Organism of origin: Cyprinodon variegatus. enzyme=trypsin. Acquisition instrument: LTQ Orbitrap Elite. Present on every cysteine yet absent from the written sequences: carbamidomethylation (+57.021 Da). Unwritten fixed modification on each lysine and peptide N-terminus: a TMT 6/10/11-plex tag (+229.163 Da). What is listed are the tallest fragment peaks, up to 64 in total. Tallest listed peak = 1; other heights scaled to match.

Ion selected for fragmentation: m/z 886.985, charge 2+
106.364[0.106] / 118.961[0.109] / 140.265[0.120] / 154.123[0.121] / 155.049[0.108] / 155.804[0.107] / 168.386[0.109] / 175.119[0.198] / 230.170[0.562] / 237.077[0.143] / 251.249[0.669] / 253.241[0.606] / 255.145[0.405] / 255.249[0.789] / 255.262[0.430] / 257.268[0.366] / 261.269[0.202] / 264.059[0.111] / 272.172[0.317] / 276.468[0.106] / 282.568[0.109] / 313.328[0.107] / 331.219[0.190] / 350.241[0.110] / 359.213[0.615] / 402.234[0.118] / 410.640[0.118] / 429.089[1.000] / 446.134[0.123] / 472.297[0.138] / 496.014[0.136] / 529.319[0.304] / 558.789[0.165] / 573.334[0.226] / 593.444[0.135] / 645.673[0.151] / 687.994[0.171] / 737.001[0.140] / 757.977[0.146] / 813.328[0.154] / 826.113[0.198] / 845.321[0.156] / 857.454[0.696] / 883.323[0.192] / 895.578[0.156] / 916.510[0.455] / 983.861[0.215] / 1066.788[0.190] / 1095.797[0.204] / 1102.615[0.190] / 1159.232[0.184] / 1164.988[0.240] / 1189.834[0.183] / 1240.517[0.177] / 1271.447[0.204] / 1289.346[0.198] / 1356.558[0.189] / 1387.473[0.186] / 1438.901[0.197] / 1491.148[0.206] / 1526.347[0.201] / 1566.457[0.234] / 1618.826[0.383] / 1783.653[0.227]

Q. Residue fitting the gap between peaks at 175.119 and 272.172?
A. The match is proline (P): gap 97.053, residue mass 97.053.

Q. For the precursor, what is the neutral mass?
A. 1771.955 Da, i.e. (m/z − 1.00728) × 2.

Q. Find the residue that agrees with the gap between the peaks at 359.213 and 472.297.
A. Gap 113.084: leucine or isoleucine (L/I), residue mass 113.084.

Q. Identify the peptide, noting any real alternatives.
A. ELGVNDITESTIPR (0.99)

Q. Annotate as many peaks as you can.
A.
  175.119 y1
  230.170 intact tag
  255.145 y2-NH3
  272.172 y2
  331.219 a1
  359.213 b1
  472.297 b2
  529.319 b3
  573.334 y5
  857.454 b6
  916.510 y8

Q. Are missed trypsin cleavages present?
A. Zero.

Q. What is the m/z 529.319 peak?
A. The peak at m/z 529.319 comes from b3, that is, the first 3 residues (ELG), charge 1+.

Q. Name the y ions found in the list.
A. y1, y2, y5 and y8.